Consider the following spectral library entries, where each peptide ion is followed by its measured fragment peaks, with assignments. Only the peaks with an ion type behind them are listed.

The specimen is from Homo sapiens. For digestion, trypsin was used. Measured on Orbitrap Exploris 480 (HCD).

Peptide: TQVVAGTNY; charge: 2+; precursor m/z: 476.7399
	129.066 | 6 AG internal
	131.082 | 10 GT-CO internal
	136.076 | 97 immonium Y
	141.066 | 9 GT-H2O internal
	143.119 | 5 VA-CO internal
	159.077 | 12 GT internal
	171.113 | 4 VA internal
	171.149 | 6 VV-CO internal
	182.081 | 52 y1
	199.144 | 8 VV internal
	202.119 | 4 a2
	212.104 | 9 b2-H2O
	216.098 | 6 TN internal
	228.135 | 6 QV internal
	230.113 | 100 b2
	255.108 | 5 GTN-H2O internal
	270.181 | 4 VVA internal
	273.121 | 3 GTN internal
	279.098 | 13 y2-NH3
	296.125 | 12 y2
	311.172 | 7 b3-H2O
	327.203 | 4 QVV internal
	329.182 | 54 b3
	344.157 | 4 AGTN internal
	380.145 | 5 y3-NH3
	397.178 | 6 y3
	410.243 | 4 b4-H2O
	428.251 | 16 b4
	499.289 | 7 b5
	639.348 | 3 b7-H2O
Certainty: 0.99

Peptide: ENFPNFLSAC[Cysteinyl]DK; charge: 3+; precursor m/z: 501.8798
	120.081 | 100 immonium F
	129.102 | 11 y1-H2O
	130.086 | 3 y1-NH3
	147.113 | 9 y1
	226.082 | 9 b2-H2O
	244.093 | 10 b2
	244.129 | 7 y2-H2O
	262.141 | 10 y2
	359.172 | 18 NFP internal
	373.152 | 5 b3-H2O
	391.161 | 8 b3
	484.146 | 19 y3
	496.120 | 4 SAC[Cysteinyl]D internal
	555.186 | 20 y4
	585.239 | 3 b5-NH3
	602.261 | 8 b5
	642.222 | 72 y5
	721.331 | 5 a6
	731.318 | 5 b6-H2O
	749.327 | 9 b6
	755.300 | 11 y6
	902.378 | 6 y7
	1016.427 | 3 y8
Certainty: 0.90

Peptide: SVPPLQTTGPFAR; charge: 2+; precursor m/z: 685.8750
	120.081 | 4 immonium F
	159.077 | 1 TG internal
	159.113 | 5 a2
	175.119 | 5 y1
	183.149 | 3 PL-CO internal
	187.107 | 2 b2
	211.146 | 2 PL internal
	242.150 | 2 LQ internal
	339.202 | 1 PLQ internal
	436.256 | 3 PPLQ internal
	490.277 | 2 y4
	535.297 | 2 y10-H2O++
	544.297 | 9 y10++
	547.296 | 3 y5
	584.318 | 2 y11-NH3++
	592.824 | 100 y11++
	648.344 | 3 y6
	749.395 | 8 y7
	877.449 | 8 y8
	990.529 | 6 y9
	1087.589 | 11 y10
	1184.645 | 6 y11
Certainty: 0.99

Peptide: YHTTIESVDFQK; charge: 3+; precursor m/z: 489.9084
	110.071 | 29 immonium H
	120.081 | 51 immonium F
	129.102 | 29 y1-H2O
	130.086 | 14 y1-NH3
	136.076 | 31 immonium Y
	147.112 | 29 y1
	159.112 | 42 SV-CO internal
	187.108 | 16 SV internal
	235.107 | 42 DF-CO internal
	257.161 | 16 y2-H2O
	258.143 | 38 y2-NH3
	263.103 | 14 DF internal
	273.135 | 11 a2
	275.172 | 27 y2
	276.136 | 16 FQ internal
	301.129 | 98 b2
	384.168 | 22 b3-H2O
	391.161 | 8 DFQ internal
	402.178 | 25 b3
	405.210 | 7 y3-NH3
	422.240 | 36 y3
	453.246 | 7 HTTI internal
	485.214 | 66 b4-H2O
	503.223 | 43 b4
	519.262 | 7 y4-H2O
	520.240 | 16 y4-NH3
	537.268 | 100 y4
	588.317 | 7 a5
	598.292 | 30 b5-H2O
	616.307 | 21 b5
	636.334 | 23 y5
	723.367 | 64 y6
	745.350 | 18 b6
	814.378 | 16 b7-H2O
	832.389 | 6 b7
	834.406 | 22 y7-H2O
	852.411 | 23 y7
Certainty: 0.99

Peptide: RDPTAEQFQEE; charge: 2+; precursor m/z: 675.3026
	120.080 | 80 immonium F
	130.050 | 14 y1-H2O
	148.060 | 28 y1
	240.099 | 12 EQ-H2O internal
	258.109 | 13 EQ internal
	259.091 | 44 y2-H2O
	272.135 | 19 b2
	276.135 | 20 QF internal
	277.102 | 13 y2
	387.155 | 21 y3-H2O
	399.694 | 6 b7++
	470.235 | 14 b4
	541.273 | 33 b5
	601.780 | 6 b10++
	642.319 | 6 a6
	670.313 | 46 b6
	770.377 | 12 a7
	798.371 | 100 b7
	917.444 | 40 a8
	945.444 | 40 b8
	1045.504 | 23 a9
	1073.495 | 38 b9
	1202.536 | 9 b10
Certainty: 0.99